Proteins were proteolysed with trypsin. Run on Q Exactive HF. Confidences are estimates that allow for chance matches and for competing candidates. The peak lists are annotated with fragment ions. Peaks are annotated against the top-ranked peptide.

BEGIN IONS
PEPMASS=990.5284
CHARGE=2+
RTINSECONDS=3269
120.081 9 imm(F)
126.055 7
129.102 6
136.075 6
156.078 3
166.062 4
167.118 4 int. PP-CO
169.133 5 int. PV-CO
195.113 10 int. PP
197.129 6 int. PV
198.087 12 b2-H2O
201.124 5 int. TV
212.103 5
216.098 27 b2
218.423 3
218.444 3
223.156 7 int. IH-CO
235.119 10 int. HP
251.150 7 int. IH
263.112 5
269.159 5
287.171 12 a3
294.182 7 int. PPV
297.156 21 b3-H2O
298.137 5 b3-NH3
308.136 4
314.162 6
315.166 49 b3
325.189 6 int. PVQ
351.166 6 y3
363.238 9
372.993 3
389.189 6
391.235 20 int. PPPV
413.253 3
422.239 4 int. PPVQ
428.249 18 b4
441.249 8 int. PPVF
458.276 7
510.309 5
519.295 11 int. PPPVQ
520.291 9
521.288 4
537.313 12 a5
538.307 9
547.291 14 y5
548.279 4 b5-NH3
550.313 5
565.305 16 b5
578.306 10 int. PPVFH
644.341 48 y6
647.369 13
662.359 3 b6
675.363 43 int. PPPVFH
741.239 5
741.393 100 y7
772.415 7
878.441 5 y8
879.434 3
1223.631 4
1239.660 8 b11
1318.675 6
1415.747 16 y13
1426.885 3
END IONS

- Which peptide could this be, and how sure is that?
  NTVIHPPPVFHPPPVQGF - 0.99

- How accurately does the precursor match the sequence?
  A theoretical m/z of 990.5282 puts the error at +0.2 ppm.

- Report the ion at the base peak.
  Peak at m/z 741.393, assigned y7: the last 7 residues (PPPVQGF), charge 1+.

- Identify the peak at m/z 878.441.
  m/z 878.441 is labelled y8, which refers to the last 8 residues (HPPPVQGF), charge 1+.